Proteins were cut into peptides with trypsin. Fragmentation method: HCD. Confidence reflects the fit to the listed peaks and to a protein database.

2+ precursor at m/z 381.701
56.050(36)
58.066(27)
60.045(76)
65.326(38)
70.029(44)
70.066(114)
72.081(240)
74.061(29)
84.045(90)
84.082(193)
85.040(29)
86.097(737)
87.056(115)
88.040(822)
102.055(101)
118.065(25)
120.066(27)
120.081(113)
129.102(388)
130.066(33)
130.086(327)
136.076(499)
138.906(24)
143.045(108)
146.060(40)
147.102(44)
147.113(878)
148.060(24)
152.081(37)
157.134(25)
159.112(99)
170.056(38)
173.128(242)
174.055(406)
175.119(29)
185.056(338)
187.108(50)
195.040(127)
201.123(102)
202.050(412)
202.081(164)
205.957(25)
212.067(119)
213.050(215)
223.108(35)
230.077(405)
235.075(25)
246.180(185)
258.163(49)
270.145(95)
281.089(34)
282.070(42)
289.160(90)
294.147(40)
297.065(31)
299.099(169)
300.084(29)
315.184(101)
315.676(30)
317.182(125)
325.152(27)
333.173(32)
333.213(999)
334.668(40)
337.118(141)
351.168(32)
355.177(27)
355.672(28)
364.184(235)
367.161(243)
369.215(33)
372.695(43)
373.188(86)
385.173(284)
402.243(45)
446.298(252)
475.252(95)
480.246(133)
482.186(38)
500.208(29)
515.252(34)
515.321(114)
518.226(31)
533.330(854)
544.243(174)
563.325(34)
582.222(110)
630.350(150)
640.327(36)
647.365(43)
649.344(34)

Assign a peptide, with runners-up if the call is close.
DNSISVK
Assignment confidence: 99%
Other contenders: none

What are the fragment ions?
60.045 = imm(S), 72.081 = imm(V), 84.082 = imm(K-NH3), 86.097 = imm(L/I), 87.056 = imm(N), 88.040 = a1, 129.102 = y1-H2O, 130.086 = y1-NH3, 147.113 = y1, 159.112 = internal SV-CO, 173.128 = internal SI-CO, 187.108 = internal SV, 201.123 = internal SI, 202.081 = a2, 212.067 = b2-H2O, 213.050 = b2-NH3, 230.077 = b2, 246.180 = y2, 258.163 = y5-H2O^2+, 299.099 = b3-H2O, 300.084 = b3-NH3, 315.184 = y6-H2O^2+, 315.676 = y6-NH3^2+, 333.213 = y3, 372.695 = parent-H2O^2+, 373.188 = parent-NH3^2+, 446.298 = y4, 515.321 = y5-H2O, 533.330 = y5, 630.350 = y6-NH3

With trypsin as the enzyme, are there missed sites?
None.

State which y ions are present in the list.
y1, y2, y3, y4 and y5.

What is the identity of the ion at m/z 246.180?
The ion at m/z 246.180 is y2, corresponding to the last 2 residues (VK), charge 1+.